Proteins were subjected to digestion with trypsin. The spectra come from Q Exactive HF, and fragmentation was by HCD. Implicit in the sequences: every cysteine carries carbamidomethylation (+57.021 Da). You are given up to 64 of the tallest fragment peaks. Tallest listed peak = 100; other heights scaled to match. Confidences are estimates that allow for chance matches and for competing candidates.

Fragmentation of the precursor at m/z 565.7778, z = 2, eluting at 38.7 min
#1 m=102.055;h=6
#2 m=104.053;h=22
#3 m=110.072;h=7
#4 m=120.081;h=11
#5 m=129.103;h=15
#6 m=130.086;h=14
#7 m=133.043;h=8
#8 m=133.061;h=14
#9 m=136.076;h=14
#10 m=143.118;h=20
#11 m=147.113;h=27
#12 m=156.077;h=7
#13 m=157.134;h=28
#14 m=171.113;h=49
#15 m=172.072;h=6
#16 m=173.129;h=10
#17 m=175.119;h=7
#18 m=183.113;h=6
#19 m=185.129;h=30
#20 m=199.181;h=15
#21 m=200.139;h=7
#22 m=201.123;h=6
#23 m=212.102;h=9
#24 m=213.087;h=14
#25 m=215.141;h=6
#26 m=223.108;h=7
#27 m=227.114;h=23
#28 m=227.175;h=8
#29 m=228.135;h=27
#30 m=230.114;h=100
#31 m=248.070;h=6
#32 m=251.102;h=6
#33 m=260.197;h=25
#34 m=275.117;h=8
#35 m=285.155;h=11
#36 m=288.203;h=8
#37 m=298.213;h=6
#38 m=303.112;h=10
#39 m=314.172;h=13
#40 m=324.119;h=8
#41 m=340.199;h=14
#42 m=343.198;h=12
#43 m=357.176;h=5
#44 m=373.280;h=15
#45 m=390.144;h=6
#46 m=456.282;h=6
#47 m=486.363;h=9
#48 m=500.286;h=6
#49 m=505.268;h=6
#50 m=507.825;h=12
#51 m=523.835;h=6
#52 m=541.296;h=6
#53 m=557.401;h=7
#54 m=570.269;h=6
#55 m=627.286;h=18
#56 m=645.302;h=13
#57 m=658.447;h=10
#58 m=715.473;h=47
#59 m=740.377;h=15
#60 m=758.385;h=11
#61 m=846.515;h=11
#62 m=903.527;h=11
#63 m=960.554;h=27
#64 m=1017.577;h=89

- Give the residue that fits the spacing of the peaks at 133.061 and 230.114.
  gap=97.053; residue=proline (P); residue mass=97.053

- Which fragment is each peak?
  133.061 → y1 +N
230.114 → y2 +P
390.144 → y3 +C
185.129 → b2 +AL
314.172 → b3 +E
541.296 → b5 +LN
212.102 → y2-H2O
213.087 → y2-NH3
157.134 → a2
357.176 → internal-ELN
102.055 → imm(E)
133.043 → imm(C(cam))

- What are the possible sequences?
  - ALELNISCPN	99%